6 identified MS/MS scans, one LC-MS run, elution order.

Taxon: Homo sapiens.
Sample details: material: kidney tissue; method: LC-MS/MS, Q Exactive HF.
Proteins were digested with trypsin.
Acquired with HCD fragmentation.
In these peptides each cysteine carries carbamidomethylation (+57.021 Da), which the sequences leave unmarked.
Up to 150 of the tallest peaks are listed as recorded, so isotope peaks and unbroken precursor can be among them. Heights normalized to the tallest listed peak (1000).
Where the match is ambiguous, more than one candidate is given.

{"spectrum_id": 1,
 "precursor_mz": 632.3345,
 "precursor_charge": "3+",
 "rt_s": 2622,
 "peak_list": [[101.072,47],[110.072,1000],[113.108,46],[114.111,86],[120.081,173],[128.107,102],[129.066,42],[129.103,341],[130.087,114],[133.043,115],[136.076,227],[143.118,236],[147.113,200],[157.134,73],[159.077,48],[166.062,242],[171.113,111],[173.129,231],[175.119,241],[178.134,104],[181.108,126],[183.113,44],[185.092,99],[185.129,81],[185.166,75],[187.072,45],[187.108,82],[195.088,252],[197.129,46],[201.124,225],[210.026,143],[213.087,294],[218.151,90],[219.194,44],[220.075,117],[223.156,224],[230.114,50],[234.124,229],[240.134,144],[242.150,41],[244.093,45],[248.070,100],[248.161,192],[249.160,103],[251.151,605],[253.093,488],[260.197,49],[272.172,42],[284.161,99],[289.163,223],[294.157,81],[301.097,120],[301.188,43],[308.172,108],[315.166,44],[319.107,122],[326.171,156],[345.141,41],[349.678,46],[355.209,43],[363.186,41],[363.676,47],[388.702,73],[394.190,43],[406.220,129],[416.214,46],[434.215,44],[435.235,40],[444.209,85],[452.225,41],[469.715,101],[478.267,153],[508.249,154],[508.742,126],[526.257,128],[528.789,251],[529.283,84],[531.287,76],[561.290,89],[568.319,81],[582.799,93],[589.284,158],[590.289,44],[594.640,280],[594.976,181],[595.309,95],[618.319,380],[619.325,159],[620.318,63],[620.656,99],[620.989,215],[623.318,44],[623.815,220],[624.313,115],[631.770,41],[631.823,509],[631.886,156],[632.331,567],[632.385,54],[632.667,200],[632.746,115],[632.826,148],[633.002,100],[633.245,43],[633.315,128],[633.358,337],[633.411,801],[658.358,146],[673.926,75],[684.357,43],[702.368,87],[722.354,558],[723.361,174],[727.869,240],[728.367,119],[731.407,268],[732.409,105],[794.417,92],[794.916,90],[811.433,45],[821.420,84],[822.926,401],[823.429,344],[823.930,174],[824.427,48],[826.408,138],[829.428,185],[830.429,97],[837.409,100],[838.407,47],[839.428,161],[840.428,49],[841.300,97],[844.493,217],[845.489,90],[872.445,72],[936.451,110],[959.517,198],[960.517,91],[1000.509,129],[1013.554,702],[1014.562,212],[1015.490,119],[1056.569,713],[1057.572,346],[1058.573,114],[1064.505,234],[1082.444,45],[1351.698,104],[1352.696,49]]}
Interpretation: LHGHVSAHPDILSLENR (prob. 99%)
Peak annotations: 110.07 [Imm-H], 1056.57 [y9], 251.15 [b2], 632.33 [p^3], 822.93 [y15^2], 618.32 [y5], 1057.57 [y9+i], 823.43 [y15^2+i], 594.64 [y16^3], 731.41 [y6], 528.79 [y9^2], 175.12 [y1], 223.16 [a2], 289.16 [y2], 844.49 [y7], 632.67 [p^3+i], 959.52 [y8], 594.98 [y16^3+i], 823.93 [y15^2+2i], 839.43 [b8], 619.33 [y5+i], 326.17 [internal PDI], 526.26 [b10^2], 1058.57 [y9+2i], 308.17 [b3], 732.41 [y6+i], 1351.70 [y12], 633.00 [p^3+2i], 595.31 [y16^3+2i], 582.80 [b11^2], 794.42 [y14^2], 960.52 [y8+i], 794.92 [y14^2+i], 845.49 [y7+i], 702.37 [b7], 444.21 [internal SLEN], 821.42 [b8-H2O], 294.16 [internal GHV], 531.29 [y4], 1352.70 [y12+i], 840.43 [b8+i], 824.43 [y15^2+3i], 811.43 [a8], 684.36 [b7-H2O]

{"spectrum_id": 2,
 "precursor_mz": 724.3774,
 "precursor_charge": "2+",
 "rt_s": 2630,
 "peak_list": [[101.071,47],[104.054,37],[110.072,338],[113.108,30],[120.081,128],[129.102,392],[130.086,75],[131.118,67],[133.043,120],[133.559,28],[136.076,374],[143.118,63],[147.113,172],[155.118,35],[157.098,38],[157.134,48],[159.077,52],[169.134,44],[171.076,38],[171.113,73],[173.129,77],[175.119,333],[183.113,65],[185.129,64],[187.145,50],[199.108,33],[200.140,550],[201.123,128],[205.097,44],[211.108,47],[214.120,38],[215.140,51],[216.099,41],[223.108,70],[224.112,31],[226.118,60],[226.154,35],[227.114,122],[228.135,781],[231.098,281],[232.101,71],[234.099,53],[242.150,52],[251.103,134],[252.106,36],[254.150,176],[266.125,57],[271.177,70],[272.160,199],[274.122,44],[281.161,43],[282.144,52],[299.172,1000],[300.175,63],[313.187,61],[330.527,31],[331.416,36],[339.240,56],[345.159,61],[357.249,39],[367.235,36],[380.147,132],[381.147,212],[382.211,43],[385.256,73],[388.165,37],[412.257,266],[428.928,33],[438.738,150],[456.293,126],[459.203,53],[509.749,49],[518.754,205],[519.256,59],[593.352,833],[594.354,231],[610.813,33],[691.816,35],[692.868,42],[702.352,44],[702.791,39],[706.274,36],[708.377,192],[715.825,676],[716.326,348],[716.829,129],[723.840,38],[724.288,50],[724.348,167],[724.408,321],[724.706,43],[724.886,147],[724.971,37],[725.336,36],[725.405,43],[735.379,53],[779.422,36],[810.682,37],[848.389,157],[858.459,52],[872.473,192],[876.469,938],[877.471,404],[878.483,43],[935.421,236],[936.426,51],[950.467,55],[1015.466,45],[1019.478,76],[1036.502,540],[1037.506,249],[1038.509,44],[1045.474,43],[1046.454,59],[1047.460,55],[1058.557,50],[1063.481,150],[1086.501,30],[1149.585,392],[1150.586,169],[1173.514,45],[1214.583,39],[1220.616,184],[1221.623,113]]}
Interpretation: NLALCPAN[+0.9840]HAPLR (prob. 99%)
Peak annotations: 299.17 [b3], 876.47 [y8], 593.35 [y5], 228.14 [b2], 200.14 [a2], 1036.50 [y9], 877.47 [y8+i], 1149.59 [y10], 110.07 [Imm-H], 175.12 [y1], 412.26 [b4], 1037.51 [y9+i], 594.35 [y5+i], 518.75 [y9^2], 708.38 [y6], 1220.62 [y11], 1150.59 [y10+i], 438.74 [y8^2], 456.29 [y4], 133.04 [Imm-C(cam)], 1221.62 [y11+i], 1019.48 [y9-NH3], 385.26 [y3], 271.18 [a3], 185.13 [internal LA], 300.18 [b3+i], 345.16 [internal ALC], 519.26 [y9^2+i], 282.14 [b3-NH3], 157.13 [internal LA-CO], 211.11 [b2-NH3], 274.12 [internal LC], 1038.51 [y9+2i], 281.16 [b3-H2O], 779.42 [y7], 610.81 [y11^2]

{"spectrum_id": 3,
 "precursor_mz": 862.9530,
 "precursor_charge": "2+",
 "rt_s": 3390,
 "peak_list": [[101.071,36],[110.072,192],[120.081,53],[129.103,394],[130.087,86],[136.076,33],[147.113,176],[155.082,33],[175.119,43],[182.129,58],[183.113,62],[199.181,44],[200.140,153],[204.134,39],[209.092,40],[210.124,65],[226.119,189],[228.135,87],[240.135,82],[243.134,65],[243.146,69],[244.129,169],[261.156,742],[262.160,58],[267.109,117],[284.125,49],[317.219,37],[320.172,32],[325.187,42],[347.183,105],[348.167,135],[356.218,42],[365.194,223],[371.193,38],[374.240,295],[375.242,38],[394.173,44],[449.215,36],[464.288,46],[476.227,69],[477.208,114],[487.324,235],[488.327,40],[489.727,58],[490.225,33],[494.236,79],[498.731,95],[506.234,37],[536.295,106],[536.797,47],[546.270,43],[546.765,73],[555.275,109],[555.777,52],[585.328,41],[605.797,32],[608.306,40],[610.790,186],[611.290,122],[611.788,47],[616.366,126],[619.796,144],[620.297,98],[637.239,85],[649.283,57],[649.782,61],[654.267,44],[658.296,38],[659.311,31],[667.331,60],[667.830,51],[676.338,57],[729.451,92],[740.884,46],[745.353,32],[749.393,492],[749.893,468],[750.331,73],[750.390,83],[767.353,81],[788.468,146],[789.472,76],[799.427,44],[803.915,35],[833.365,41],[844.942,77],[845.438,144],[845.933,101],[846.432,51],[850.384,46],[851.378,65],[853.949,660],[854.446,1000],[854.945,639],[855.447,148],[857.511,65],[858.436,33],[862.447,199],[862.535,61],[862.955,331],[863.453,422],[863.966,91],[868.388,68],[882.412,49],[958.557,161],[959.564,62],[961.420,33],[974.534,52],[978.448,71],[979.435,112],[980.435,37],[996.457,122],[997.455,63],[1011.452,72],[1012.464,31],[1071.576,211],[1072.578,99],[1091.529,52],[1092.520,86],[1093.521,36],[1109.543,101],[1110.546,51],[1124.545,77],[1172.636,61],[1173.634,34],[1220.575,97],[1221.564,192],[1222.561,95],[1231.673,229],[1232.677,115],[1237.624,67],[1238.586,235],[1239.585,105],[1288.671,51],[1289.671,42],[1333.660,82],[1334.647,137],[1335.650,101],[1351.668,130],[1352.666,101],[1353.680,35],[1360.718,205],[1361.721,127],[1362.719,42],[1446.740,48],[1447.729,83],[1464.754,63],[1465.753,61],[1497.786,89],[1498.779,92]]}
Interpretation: QVHECLTQLELINK (prob. 99%)
Peak annotations: 854.45 [p-NH3^2], 261.16 [y2], 853.95 [p-H2O^2], 854.95 [p-NH3^2+i], 749.39 [y12^2], 749.89 [y12^2+i], 863.45 [p^2+i], 129.10 [y1-H2O], 862.96 [p^2], 374.24 [y3], 487.32 [y4], 1238.59 [b10], 1231.67 [y10], 365.19 [b3], 1360.72 [y11], 110.07 [Imm-H], 1221.56 [b10-NH3], 610.79 [b10-H2O^2], 147.11 [y1], 244.13 [y2-NH3], 958.56 [y8], 200.14 [a2], 855.45 [p-NH3^2+2i], 619.80 [b10^2], 1334.65 [b11-NH3], 348.17 [b3-NH3], 1351.67 [b11], 1361.72 [y11+i], 616.37 [y5], 996.46 [b8], 611.29 [b10-H2O^2+i], 267.11 [internal HE], 1232.68 [y10+i], 477.21 [b4-NH3], 979.44 [b8-NH3], 555.28 [b9^2], 347.18 [b3-H2O], 1239.59 [b10+i], 1109.54 [b9], 1335.65 [b11-NH3+i], 1352.67 [b11+i], 620.30 [b10^2+i], 1220.58 [b10-H2O], 1222.56 [b10-NH3+i], 498.73 [b8^2], 729.45 [y6], 1498.78 [y12+i], 1497.79 [y12], 228.14 [b2], 130.09 [y1-NH3], 1092.52 [b9-NH3], 637.24 [b5-NH3], 750.39 [y12^2+2i], 1447.73 [b12-NH3], 1333.66 [b11-H2O], 767.35 [b6], 494.24 [b4], 546.77 [b9-NH3^2], 750.33 [b6-NH3], 978.45 [b8-H2O], 476.23 [b4-H2O], 243.15 [y2-H2O], 210.12 [b2-H2O], 851.38 [b7-NH3], 243.13 [internal LE], 857.51 [y7], 1464.75 [b12], 997.46 [b8+i], 959.56 [y8+i], 1465.75 [b12+i], 667.33 [b11-H2O^2], 262.16 [y2+i], 489.73 [b8-H2O^2], 676.34 [b11^2], 1091.53 [b9-H2O], 555.78 [b9^2+i], 1110.55 [b9+i], 667.83 [b11-H2O^2+i], 1446.74 [b12-H2O], 611.79 [b10-H2O^2+2i], 850.38 [b7-H2O], 740.88 [y12-NH3^2], 654.27 [b5], 546.27 [b9-H2O^2], 356.22 [internal LEL], 1362.72 [y11+2i], 488.33 [y4+i], 371.19 [internal QLE], 375.24 [y3+i], 980.44 [b8-NH3+i], 101.07 [a1], 1093.52 [b9-NH3+i], 1353.68 [b11+2i], 490.23 [b8-H2O^2+i]

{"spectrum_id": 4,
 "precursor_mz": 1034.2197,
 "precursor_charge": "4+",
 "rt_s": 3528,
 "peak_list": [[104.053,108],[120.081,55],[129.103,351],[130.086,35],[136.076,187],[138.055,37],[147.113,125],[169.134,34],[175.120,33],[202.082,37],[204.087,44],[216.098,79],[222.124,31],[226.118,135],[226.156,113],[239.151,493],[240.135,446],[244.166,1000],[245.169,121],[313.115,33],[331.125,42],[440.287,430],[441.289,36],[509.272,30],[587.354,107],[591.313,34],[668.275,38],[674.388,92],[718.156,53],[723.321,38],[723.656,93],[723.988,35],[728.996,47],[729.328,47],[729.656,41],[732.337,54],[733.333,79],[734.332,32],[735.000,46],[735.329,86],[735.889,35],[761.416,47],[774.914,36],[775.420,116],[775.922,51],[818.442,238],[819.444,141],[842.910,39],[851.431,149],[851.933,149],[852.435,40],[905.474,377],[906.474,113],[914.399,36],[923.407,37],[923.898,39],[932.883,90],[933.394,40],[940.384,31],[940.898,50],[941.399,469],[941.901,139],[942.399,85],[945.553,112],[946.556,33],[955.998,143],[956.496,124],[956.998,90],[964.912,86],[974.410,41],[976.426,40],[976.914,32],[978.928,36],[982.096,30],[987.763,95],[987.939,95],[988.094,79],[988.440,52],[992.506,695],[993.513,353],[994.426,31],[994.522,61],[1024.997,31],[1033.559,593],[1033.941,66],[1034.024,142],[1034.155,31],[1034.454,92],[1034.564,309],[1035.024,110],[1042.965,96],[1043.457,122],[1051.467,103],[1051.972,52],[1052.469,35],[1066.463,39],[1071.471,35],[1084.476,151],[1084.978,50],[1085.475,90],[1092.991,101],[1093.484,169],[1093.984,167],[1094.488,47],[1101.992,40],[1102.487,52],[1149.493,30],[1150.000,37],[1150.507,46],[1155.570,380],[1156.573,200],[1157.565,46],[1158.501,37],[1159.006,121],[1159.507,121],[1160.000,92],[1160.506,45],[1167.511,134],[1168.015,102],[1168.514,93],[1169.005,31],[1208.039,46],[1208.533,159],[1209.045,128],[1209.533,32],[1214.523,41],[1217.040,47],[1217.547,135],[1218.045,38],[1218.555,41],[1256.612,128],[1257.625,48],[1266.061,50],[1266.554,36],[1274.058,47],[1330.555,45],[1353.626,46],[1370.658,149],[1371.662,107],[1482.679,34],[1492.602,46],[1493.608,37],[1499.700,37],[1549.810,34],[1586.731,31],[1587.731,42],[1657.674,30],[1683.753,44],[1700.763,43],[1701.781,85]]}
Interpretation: QKPATETSMNTASHSLCEQTMVNSENTYSSGSSFPVPK isolated at M+1 (prob. 90%)
Peak annotations: 244.17 [y2], 992.51 [y10], 239.15 [b2-H2O], 240.14 [b2-NH3], 440.29 [y4], 1155.57 [y11], 905.47 [y9], 993.51 [y10+i], 129.10 [y1-H2O], 818.44 [y8], 1156.57 [y11+i], 136.08 [Imm-Y], 1093.48 [b20-NH3^2], 1093.98 [b20-NH3^2+i], 1208.53 [b22-NH3^2], 1370.66 [y13], 819.44 [y8+i], 1217.55 [b22^2+i], 1167.51 [b21^2], 1256.61 [y12], 1209.05 [b22-NH3^2+i], 147.11 [y1], 245.17 [y2+i], 1159.51 [b21-NH3^2+i], 1159.01 [b21-NH3^2], 906.47 [y9+i], 226.16 [y2-H2O], 104.05 [Imm-M], 587.35 [y5], 1371.66 [y13+i], 1051.47 [b19^2], 1168.02 [b21^2+i], 1092.99 [b20-H2O^2], 1042.97 [b19-NH3^2], 1168.51 [b21^2+2i], 674.39 [y6], 1160.00 [b21-NH3^2+2i], 735.33 [b20^3+i], 1701.78 [y16+i], 216.10 [internal NT], 994.52 [y10+2i], 120.08 [Imm-F], 1051.97 [b19^2+i], 1102.49 [b20^2+i], 1257.63 [y12+i], 1274.06 [b23^2], 1217.04 [b22^2], 1094.49 [b20-NH3^2+2i], 761.42 [y7], 1208.04 [b22-H2O^2], 735.00 [b20^3], 1353.63 [y13-NH3], 1160.51 [b21-NH3^2+3i], 1683.75 [y16-NH3], 1700.76 [y16], 1587.73 [y15+i], 331.13 [internal NSE], 1218.56 [b22^2+3i], 1101.99 [b20^2], 842.91 [b16^2], 1218.05 [b22^2+2i], 1499.70 [y14], 202.08 [internal NS], 1158.50 [b21-H2O^2], 978.93 [b18-NH3^2], 914.40 [b17-NH3^2], 441.29 [y4+i], 1071.47 [b10-NH3], 1052.47 [b19^2+2i], 130.09 [y1-NH3], 1482.68 [y14-NH3], 313.12 [internal NSE-H2O], 1586.73 [y15], 509.27 [b5-NH3], 982.10 [y27^3]

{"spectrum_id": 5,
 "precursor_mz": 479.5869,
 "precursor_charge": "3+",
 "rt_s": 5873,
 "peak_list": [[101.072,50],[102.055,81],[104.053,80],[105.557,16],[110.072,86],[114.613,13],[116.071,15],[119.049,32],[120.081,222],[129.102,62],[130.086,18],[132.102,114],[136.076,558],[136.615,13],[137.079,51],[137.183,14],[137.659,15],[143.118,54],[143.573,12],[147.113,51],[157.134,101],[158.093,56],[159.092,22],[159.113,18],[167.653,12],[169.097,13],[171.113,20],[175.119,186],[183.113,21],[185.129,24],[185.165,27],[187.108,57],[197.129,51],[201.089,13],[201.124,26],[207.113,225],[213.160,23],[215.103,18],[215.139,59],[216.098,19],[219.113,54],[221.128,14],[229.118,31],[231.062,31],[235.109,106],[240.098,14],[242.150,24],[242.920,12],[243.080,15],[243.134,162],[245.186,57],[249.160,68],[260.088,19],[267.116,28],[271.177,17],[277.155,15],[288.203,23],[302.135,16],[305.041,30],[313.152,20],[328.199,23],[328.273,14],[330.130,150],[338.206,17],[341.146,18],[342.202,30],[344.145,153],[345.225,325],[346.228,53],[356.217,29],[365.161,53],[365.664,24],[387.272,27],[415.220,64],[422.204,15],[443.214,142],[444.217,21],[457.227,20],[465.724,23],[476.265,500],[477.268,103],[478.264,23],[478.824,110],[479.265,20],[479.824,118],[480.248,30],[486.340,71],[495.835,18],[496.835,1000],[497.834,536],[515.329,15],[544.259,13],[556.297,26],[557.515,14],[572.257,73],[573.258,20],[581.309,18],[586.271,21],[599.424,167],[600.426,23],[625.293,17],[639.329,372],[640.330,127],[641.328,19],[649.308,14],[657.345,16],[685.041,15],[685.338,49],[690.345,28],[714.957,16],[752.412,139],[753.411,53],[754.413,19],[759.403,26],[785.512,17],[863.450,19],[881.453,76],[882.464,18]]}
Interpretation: IDDVLELYMGIR (prob. 99%)
Peak annotations: 136.08 [Imm-Y], 476.27 [y4], 639.33 [y5], 345.23 [y3], 175.12 [y1], 344.15 [b3], 330.13 [internal DDV], 443.21 [b4], 752.41 [y6], 640.33 [y5+i], 477.27 [y4+i], 102.06 [Imm-E], 104.05 [Imm-M], 881.45 [y7], 415.22 [a4], 158.09 [y1-NH3], 753.41 [y6+i], 346.23 [y3+i], 137.08 [Imm-Y+i], 685.34 [b6], 229.12 [b2], 342.20 [internal VLE], 356.22 [internal LEL], 201.12 [a2], 556.30 [b5], 328.20 [y3-NH3], 288.20 [y2], 444.22 [b4+i], 457.23 [internal DVLE], 863.45 [y7-H2O], 641.33 [y5+2i], 754.41 [y6+2i], 882.46 [y7+i], 338.21 [internal LEL-H2O], 271.18 [y2-NH3], 657.35 [a6]

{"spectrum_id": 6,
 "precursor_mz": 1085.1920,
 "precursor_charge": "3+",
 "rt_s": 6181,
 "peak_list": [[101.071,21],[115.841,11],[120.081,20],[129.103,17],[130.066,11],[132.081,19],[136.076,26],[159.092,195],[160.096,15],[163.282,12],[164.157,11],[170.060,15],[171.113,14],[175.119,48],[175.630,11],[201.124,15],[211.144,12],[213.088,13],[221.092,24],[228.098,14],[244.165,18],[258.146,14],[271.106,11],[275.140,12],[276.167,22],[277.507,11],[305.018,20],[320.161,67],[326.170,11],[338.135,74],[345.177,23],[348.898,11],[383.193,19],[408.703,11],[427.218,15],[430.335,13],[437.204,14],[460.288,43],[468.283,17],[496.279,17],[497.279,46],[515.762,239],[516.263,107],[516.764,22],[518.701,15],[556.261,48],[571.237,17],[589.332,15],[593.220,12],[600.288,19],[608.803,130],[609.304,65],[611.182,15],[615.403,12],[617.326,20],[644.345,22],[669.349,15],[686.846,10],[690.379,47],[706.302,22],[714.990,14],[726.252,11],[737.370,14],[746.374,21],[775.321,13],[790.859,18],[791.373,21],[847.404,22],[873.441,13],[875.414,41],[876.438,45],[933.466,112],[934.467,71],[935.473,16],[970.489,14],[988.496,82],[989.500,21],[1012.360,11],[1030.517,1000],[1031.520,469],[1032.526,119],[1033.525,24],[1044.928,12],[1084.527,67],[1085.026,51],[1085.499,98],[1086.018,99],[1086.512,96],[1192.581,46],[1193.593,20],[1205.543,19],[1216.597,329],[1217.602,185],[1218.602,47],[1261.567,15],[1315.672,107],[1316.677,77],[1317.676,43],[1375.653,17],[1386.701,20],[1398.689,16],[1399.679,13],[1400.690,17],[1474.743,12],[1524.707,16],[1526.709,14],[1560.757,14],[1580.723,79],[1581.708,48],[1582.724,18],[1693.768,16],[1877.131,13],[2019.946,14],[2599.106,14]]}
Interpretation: YGVPSLEELGFDTDGLSSAVWPGGETEALTR (prob. 99%)
Peak annotations: 1030.52 [y10], 1031.52 [y10+i], 1216.60 [y11], 515.76 [y10^2], 159.09 [Imm-W], 1217.60 [y11+i], 608.80 [y11^2], 1032.53 [y10+2i], 933.47 [y9], 1315.67 [y12], 516.26 [y10^2+i], 988.50 [b9], 1580.72 [b15], 1316.68 [y12+i], 934.47 [y9+i], 320.16 [b3], 609.30 [y11^2+i], 556.26 [internal PSLEE], 175.12 [y1], 690.38 [y6], 1218.60 [y11+2i], 1192.58 [b11], 876.44 [y8], 1317.68 [y12+2i], 460.29 [y4], 875.41 [b8], 136.08 [Imm-Y], 221.09 [b2], 1033.53 [y10+3i], 345.18 [internal GLSS], 276.17 [y2], 516.76 [y10^2+2i], 989.50 [b9+i], 746.37 [b7], 120.08 [Imm-F], 617.33 [b6], 1386.70 [y13], 1193.59 [b11+i], 600.29 [y11-NH3^2], 1375.65 [y26^2], 571.24 [internal PGGETE], 935.47 [y9+2i], 589.33 [y5], 160.10 [Imm-W+i], 427.22 [internal PSLE], 669.35 [internal PSLEEL], 201.12 [internal SL], 970.49 [b9-H2O], 1560.76 [y15], 258.15 [internal GLS], 2019.95 [b20-H2O], 171.11 [internal LG], 737.37 [y14^2]